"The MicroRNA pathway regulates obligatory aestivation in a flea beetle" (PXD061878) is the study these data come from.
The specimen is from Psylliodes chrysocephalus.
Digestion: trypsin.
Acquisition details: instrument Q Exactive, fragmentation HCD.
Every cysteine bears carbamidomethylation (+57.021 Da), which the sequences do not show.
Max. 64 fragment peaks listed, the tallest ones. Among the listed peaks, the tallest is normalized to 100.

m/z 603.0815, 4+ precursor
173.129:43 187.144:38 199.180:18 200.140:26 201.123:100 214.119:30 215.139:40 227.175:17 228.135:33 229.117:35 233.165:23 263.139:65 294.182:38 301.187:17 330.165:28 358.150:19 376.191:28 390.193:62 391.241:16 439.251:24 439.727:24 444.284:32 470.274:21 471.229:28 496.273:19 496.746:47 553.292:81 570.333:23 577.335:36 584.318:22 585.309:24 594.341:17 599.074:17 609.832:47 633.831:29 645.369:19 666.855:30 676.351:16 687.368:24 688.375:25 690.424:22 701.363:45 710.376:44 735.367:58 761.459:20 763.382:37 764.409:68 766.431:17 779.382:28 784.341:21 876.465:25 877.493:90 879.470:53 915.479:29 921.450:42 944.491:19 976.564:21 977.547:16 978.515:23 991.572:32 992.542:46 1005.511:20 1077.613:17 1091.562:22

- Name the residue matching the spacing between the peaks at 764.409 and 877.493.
  The separation is 113.084, consistent with leucine or isoleucine (L/I) at residue mass 113.084.

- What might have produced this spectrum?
    KNNIDGHVININSILGHYIFK - 99%

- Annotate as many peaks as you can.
    294.182 y2
  358.150 GHY internal
  390.193 b7²⁺
  439.251 y7²⁺
  439.727 b8²⁺
  470.274 b4
  496.273 b9²⁺
  553.292 b10²⁺
  570.333 y4
  585.309 b5
  609.832 b11²⁺
  666.855 b12²⁺
  701.363 b13-H2O²⁺
  710.376 b13²⁺
  764.409 y6
  766.431 y13²⁺
  779.382 b7
  877.493 y7
  1077.613 y9